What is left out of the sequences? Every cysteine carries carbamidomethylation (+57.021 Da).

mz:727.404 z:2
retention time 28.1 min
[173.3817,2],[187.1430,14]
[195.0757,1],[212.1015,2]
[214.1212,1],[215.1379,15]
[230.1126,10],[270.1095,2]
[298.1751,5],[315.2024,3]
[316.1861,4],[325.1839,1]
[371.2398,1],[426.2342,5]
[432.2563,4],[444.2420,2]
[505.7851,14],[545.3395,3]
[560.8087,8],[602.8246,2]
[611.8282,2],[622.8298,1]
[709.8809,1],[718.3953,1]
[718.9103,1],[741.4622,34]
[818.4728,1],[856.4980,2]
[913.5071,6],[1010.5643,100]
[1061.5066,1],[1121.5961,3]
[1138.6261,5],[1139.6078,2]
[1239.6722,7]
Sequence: TLTQPGDPVIVSAR
Confidence: 99%
Elemental formula: C63H108N18O21 | Monoisotopic mass: 1452.7936 Da | Intensity explained: 93% | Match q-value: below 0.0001 | Source protein: L-allo-threonine aldolase (ltaA, A0A0D8FWA9) | Position in protein: 68-81 | Organism: Ferrimicrobium acidiphilum
Fragment assignments:
187.14  a2
212.10  int TQ-H2O
215.14  b2
230.11  int TQ
270.11  int PGD
298.18  b3-H2O
316.19  b3
371.24  y7^2
426.23  b4-H2O
432.26  y4
444.24  b4
505.79  y10^2
545.34  y5
560.81  y11-H2O^2
611.83  y12-NH3^2
718.40  precursor-H2O^2
741.46  y7
856.50  y8
913.51  y9
1010.56  y10
1121.60  y11-NH3
1138.63  y11
1239.67  y12

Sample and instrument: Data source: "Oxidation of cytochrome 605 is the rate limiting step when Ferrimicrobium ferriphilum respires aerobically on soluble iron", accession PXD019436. Species of origin: Ferrimicrobium acidiphilum DSM 19497. Recorded for this sample: strain: DSM 19497; material: cells. For digestion, trypsin was used. Recorded with HCD fragmentation (instrument: Orbitrap Fusion).